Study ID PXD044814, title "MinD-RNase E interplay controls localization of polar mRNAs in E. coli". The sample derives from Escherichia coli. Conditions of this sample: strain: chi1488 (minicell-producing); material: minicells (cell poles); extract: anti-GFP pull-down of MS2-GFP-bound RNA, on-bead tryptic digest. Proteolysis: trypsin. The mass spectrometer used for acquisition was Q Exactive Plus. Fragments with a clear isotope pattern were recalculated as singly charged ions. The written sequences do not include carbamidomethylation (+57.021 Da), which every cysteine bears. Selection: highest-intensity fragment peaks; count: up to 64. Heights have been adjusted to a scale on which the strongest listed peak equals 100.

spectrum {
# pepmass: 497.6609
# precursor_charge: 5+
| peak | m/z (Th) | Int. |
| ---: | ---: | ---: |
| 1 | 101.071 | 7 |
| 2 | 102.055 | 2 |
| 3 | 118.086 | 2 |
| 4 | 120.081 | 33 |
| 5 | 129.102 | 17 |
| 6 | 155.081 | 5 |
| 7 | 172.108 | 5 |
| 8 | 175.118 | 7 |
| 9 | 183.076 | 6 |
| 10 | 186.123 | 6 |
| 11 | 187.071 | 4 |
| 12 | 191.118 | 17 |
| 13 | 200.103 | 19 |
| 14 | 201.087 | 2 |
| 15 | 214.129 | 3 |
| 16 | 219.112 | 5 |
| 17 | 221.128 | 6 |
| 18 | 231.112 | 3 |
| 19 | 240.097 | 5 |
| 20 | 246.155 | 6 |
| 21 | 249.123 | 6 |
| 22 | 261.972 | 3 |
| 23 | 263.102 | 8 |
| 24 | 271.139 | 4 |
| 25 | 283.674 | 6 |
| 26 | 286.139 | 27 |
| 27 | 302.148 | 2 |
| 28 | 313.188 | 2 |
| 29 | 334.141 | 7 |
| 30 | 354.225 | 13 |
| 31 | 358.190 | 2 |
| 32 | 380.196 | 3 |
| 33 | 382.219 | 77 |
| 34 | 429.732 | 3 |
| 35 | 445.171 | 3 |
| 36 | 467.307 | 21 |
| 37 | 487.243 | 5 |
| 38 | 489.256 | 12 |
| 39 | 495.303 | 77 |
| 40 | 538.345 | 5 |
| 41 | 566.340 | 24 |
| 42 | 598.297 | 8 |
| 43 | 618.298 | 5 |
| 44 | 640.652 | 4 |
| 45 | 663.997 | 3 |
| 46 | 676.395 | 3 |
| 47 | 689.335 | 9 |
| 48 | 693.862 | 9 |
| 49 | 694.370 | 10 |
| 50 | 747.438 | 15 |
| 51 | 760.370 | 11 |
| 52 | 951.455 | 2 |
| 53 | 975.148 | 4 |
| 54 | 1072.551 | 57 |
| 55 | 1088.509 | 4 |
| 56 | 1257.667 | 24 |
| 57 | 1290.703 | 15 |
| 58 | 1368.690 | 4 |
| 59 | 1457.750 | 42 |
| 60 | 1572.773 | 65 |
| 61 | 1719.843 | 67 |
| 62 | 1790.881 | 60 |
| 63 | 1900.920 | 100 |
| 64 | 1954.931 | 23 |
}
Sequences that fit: {"RGPAIAQAFDAEGKPSKAAEGWAR": "99%"}
Formula: C109H170N34O33; Precursor mass error: +0.5 ppm; Intensity explained: 84%; Cleavages seen: 17 of 23; Protein match: Glycine--tRNA ligase beta subunit (glyS, P67031); Protein's organism: Escherichia coli; Precursor neutral mass: 2483.268 Da
Ion assignments:
101.071  immonium Q
102.055  immonium E
120.081  immonium F
155.081  internal GP
172.108  internal AQ-CO
175.118  y1
183.076  internal AE-H2O
186.123  internal GK
187.071  internal DA
191.118  internal AF-CO
200.103  internal AQ
201.087  internal AE
214.129  b2
219.112  internal AF
246.155  y2
263.102  internal FD
271.139  internal AQA
283.674  b6++
313.188  internal IAQ
334.141  internal AFD
354.225  a4
358.190  y10+++
382.219  b4
467.307  a5
489.256  y4
495.303  b5
538.345  a6
566.340  b6
618.298  y5
663.997  y19+++
689.335  y6
693.862  y13++
694.370  y13++ iso1
760.370  y7
951.455  y18-NH3++
1072.551  y10
1257.667  y12
1368.690  y13-H2O
1457.750  y14
1572.773  y15
1719.843  y16
1790.881  y17
1900.920  y18-H2O